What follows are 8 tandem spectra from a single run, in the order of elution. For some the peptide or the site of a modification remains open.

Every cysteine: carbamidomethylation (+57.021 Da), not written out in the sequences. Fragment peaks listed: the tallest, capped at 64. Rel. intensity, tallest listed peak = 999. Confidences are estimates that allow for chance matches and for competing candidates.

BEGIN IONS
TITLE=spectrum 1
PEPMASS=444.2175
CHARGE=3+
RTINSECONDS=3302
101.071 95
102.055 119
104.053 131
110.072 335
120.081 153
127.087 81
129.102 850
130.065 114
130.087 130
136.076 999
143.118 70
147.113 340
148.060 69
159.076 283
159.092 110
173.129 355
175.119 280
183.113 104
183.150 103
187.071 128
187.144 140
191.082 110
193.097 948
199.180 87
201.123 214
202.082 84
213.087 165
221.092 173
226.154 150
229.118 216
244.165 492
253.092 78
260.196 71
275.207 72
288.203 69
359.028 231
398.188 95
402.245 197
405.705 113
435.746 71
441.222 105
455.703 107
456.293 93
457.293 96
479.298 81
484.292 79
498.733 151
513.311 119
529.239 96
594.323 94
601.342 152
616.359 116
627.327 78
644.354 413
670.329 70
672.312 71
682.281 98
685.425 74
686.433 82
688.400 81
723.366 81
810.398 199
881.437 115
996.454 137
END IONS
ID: YWSNLYDNKK
ID confidence: very weak, 30%
Alternatives: none found
Precursor neutral mass: 1329.631 Da
Peak labels: 147.113 y_1 | 275.207 y_2 | 129.102 y_1-H2O | 130.087 y_1-NH3 | 136.076 imm Y | 159.092 imm W

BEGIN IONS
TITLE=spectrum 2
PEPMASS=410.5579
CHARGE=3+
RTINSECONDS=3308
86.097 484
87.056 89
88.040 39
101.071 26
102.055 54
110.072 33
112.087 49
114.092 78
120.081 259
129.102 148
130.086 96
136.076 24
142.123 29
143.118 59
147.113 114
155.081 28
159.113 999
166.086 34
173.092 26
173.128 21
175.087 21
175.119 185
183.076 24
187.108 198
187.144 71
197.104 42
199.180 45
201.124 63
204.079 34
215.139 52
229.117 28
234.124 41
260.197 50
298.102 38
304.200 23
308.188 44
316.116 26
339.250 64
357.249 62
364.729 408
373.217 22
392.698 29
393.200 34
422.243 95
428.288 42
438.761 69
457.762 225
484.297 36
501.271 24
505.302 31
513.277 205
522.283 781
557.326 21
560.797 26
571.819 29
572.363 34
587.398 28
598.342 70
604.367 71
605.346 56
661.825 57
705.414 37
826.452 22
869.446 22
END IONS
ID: SVETGWPRIGK
ID confidence: weak, 50%
Alternatives: none found
Precursor neutral mass: 1228.652 Da
Peak labels: 147.113 y_1 | 159.113 y_3^2+ | 457.762 y_8^2+ | 522.283 y_9^2+ | 571.819 y_10^2+ | 187.108 b_2 | 129.102 y_1-H2O | 130.086 y_1-NH3 | 513.277 y_9-H2O^2+ | 201.124 int(VE-CO) | 229.117 int(VE) | 86.097 imm L/I | 102.055 imm E | 112.087 imm R-NH3

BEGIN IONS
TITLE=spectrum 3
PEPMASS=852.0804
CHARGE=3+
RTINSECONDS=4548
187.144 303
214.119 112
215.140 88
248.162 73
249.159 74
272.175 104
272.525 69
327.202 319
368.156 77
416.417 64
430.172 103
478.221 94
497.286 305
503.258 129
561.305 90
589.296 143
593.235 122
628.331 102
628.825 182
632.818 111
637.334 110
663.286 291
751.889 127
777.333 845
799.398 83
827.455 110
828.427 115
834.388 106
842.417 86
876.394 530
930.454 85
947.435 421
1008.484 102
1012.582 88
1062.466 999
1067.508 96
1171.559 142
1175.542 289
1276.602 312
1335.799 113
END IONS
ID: no reliable match
Precursor neutral mass: 2553.219 Da

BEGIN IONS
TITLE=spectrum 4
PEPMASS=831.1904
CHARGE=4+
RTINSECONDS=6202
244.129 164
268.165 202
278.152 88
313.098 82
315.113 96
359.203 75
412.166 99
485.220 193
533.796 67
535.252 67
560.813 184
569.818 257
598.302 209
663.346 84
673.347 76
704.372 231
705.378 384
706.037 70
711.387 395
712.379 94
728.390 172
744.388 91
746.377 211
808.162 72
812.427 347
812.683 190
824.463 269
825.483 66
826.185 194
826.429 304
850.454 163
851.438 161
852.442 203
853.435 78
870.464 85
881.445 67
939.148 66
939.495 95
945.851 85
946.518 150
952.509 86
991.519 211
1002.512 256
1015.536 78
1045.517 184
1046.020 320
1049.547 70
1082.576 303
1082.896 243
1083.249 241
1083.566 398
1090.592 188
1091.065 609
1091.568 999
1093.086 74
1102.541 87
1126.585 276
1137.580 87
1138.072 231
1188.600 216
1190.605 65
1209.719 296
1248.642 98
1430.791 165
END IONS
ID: no confident match
Precursor neutral mass: 3320.732 Da

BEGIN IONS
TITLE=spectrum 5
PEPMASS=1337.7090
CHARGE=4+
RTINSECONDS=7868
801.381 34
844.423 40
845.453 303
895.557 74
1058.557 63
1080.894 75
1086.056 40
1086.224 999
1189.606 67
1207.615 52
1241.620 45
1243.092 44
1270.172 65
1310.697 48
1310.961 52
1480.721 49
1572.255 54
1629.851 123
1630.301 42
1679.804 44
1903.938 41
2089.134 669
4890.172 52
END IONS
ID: no peptide assigned
Precursor neutral mass: 5346.807 Da

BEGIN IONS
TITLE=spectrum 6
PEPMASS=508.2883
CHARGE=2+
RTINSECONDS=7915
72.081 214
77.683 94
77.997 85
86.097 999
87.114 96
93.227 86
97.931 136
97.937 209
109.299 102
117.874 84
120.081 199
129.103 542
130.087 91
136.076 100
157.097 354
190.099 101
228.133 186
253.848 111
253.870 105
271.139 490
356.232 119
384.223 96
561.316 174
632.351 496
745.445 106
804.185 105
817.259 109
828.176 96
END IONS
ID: IGGGVAIICR
ID confidence: weak, 50%
Alternatives: none found
Precursor neutral mass: 1014.562 Da
Peak labels: 561.316 y_4 | 632.351 y_5 | 228.133 b_3 | 384.223 b_5 | 356.232 a_5 | 271.139 int(GGGV) | 72.081 imm V | 86.097 imm L/I

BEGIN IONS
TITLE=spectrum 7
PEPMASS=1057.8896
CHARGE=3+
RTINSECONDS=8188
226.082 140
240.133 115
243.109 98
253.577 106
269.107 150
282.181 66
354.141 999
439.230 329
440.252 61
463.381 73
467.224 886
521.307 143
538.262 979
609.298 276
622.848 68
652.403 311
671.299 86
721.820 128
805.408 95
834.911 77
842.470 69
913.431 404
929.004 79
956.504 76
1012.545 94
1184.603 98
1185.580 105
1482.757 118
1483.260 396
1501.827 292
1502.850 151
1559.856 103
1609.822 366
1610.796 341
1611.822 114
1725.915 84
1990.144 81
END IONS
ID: none found
Precursor neutral mass: 3170.647 Da

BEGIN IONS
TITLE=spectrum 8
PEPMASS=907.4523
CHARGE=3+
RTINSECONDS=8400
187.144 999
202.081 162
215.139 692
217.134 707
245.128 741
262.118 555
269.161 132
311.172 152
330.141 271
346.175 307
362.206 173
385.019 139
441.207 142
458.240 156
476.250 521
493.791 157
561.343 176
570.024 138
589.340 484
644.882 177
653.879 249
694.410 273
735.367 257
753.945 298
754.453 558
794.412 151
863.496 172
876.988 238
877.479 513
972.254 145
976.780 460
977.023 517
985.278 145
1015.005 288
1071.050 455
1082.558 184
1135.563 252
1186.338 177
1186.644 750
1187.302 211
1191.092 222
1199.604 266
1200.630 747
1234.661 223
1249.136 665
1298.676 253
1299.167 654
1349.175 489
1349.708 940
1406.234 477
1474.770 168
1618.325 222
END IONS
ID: no confident match
Precursor neutral mass: 2719.335 Da

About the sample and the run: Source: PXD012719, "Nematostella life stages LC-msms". The biological source of the sample is Nematostella vectensis. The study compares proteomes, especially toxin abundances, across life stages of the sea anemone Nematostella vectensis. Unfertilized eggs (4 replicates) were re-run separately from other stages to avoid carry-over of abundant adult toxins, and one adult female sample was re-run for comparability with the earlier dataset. The proteins underwent trypsin digestion. Recorded with HCD fragmentation (instrument: Q Exactive).